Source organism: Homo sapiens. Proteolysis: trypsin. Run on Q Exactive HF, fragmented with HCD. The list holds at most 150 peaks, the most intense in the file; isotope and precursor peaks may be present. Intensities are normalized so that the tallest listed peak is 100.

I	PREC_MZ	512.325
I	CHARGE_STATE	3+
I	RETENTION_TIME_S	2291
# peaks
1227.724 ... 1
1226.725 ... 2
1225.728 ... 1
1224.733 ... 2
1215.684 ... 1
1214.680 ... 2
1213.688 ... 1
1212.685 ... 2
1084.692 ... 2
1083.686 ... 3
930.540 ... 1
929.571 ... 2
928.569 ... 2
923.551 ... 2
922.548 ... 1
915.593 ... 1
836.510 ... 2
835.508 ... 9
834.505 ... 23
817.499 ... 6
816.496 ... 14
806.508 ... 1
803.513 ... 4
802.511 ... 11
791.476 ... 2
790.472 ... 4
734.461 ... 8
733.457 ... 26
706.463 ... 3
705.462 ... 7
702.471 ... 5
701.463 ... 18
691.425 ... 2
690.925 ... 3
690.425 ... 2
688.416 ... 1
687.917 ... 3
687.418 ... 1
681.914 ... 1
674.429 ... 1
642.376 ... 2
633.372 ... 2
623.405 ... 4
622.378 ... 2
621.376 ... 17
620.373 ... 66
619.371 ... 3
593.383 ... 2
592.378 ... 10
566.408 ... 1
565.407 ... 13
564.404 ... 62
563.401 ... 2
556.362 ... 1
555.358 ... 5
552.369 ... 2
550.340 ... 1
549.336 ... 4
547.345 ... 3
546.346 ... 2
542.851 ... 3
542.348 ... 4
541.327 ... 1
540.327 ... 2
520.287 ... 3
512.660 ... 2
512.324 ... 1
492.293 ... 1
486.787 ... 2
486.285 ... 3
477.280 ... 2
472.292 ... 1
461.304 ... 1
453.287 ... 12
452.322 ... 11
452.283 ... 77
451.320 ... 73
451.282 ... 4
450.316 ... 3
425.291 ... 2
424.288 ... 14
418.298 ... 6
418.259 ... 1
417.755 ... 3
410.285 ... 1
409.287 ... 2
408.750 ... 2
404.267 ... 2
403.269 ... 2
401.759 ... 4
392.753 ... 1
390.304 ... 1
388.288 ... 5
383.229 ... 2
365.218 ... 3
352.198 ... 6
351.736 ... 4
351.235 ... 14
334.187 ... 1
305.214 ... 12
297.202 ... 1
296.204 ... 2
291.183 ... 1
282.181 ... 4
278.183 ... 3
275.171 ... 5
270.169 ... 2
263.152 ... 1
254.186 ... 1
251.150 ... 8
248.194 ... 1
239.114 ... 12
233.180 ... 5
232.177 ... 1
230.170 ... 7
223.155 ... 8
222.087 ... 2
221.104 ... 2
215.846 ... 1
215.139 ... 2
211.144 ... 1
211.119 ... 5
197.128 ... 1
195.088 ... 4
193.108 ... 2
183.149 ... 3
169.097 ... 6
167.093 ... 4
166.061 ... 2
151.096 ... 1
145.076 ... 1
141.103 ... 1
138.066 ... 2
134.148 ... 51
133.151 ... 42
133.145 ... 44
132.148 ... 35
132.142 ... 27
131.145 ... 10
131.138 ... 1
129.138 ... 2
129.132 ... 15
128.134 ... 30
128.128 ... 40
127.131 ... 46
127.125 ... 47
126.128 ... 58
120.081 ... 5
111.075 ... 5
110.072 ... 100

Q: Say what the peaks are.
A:
y1 451.320
y2 564.404
y3 701.463
y3++ 351.235
y4 802.511
y4++ 401.759
y5 915.593
y7 1083.686
y7++ 542.348
b1 452.283
b2 549.336
b3 620.373
b4 733.457
b5 834.505
b6++ 486.285
y4-H2O++ 392.753
b5-H2O 816.496
b6-H2O++ 477.280
a1 424.288
a3 592.378
a4 705.462
a5 806.508
precursor+++ 512.324
internal PA-CO 141.103
internal PA 169.097
internal IT-H2O 197.128
internal TH-CO 211.119
internal IT 215.139
internal TH-H2O 221.104
internal HL-CO 223.155
internal TH 239.114
internal HL 251.150
internal PAI 282.181
internal ITH-H2O 334.187
internal ITH 352.198
internal PAIT 383.229
internal PAITH 520.287
internal PAITHL 633.372
immonium H 110.072
immonium F 120.081
whole tag 305.214
reporter ion 126.128
reporter ion 127.125
reporter ion 127.131
reporter ion 128.128
reporter ion 128.134
reporter ion 129.132
reporter ion 129.138
reporter ion 131.138
reporter ion 131.145
reporter ion 132.142
reporter ion 132.148
reporter ion 133.145
reporter ion 133.151
reporter ion 134.148
immonium H 13C 111.075
y3++ 13C 351.736
a1 13C 425.291
y1 13C 452.322
b1 13C 453.287
b6++ 13C 486.787
precursor+++ 13C 512.660
y7++ 13C 542.851
b2 13C 550.340
y2 13C 565.407
y2 13C2 566.408
a3 13C 593.383
b3 13C 621.376
b3 13C2 622.378
y3 13C 702.471
a4 13C 706.463
b4 13C 734.461
y4 13C 803.513
b5-H2O 13C 817.499
b5 13C 835.508
b5 13C2 836.510
y7 13C 1084.692

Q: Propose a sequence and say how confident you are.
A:
#1 (+304.21)-FPAITHLK(+304.21): secure

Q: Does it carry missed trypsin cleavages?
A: Missed cleavages: none.

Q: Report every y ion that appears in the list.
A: y1, y2, y3, y4, y5 and y7.

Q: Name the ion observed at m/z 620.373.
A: mz=620.373; ion=b3; description=the first 3 residues (FPA), charge 1+

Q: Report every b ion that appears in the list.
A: b1, b2, b3, b4, b5 and b6.